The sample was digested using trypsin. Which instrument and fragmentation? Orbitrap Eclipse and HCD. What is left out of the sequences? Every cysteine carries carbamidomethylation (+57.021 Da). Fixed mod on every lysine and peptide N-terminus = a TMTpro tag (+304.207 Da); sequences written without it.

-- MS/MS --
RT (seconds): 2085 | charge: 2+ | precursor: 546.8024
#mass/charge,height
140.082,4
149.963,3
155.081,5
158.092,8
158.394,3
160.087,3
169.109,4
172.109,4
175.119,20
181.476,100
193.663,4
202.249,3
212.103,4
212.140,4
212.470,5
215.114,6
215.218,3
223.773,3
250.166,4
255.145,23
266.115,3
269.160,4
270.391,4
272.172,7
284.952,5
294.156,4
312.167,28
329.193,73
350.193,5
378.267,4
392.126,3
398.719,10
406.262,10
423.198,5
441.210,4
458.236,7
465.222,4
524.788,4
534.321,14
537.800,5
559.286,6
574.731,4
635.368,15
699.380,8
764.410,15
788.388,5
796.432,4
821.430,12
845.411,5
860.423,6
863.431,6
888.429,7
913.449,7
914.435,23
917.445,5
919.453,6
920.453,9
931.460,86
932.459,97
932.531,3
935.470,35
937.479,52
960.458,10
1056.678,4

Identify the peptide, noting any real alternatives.
TQTEGPR
Certainty: very strong

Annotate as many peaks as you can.
y1-NH3 at 158.092 | y1 at 175.119 | y2-NH3 at 255.145 | y2 at 272.172 | y3-NH3 at 312.167 | y3 at 329.193 | a1 at 378.267 | b1 at 406.262 | y4-NH3 at 441.210 | y4 at 458.236 | b2 at 534.321 | p-H2O^2 at 537.800 | y5 at 559.286 | b3 at 635.368 | b4 at 764.410 | b5 at 821.430

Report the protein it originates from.
Proline-rich transmembrane protein 2 (Prrt2, E9PUL5, Mus musculus), residues 20 to 26.